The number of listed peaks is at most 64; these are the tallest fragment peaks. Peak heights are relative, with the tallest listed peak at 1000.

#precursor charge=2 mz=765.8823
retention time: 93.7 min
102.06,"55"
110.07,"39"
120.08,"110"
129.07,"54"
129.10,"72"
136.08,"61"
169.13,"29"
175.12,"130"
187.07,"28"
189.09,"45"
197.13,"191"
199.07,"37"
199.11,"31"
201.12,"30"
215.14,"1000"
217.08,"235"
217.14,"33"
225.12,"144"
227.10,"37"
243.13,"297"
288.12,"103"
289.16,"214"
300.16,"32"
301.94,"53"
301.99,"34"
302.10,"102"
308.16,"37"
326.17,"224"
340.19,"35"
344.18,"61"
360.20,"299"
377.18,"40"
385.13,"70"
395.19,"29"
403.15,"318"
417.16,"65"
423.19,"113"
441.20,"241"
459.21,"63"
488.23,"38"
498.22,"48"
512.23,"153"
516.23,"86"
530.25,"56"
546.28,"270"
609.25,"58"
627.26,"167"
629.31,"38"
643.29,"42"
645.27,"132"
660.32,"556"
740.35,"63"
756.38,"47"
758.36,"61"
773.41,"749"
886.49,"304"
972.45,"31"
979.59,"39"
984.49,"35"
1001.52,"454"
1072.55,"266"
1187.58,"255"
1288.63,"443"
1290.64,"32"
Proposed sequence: EITDADILNWANR
Posterior probability: 0.99
Chemical formula: C66H103N19O23
Theoretical neutral mass: 1529.7474 Da
Precursor mass error: +1.7 ppm
Intensity explained: 83%
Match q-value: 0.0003
Stretches of unproven order: E1-I2
Fragment annotation: 175.12 = y1 +R; 289.16 = y2 +N; 360.20 = y3 +A; 546.28 = y4 +W; 660.32 = y5 +N; 773.41 = y6 +L; 886.49 = y7 +I; 1001.52 = y8 +D; 1072.55 = y9 +A; 1187.58 = y10 +D; 1288.63 = y11 +T; 243.13 = b2 +EI; 344.18 = b3 +T; 459.21 = b4 +D; 530.25 = b5 +A; 645.27 = b6 +D; 758.36 = b7 +I; 643.29 = y5-NH3; 756.38 = y6-NH3; 984.49 = y8-NH3; 225.12 = b2-H2O; 326.17 = b3-H2O; 441.20 = b4-H2O; 512.23 = b5-H2O; 627.26 = b6-H2O; 740.35 = b7-H2O; 102.06 = a1; 215.14 = a2; 187.07 = internal DA; 189.09 = internal TD-CO; 199.07 = internal TD-H2O; 217.08 = internal TD; 288.12 = internal TDA; 300.16 = internal ADI; 302.10 = internal DAD; 403.15 = internal TDAD

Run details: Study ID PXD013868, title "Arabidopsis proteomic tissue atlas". Organism(s): Arabidopsis thaliana. Experimental condition: strain: Columbia-0; genotype: wild type. Protease for the digest: trypsin. Mass spectrometer Q Exactive HF, fragmentation HCD.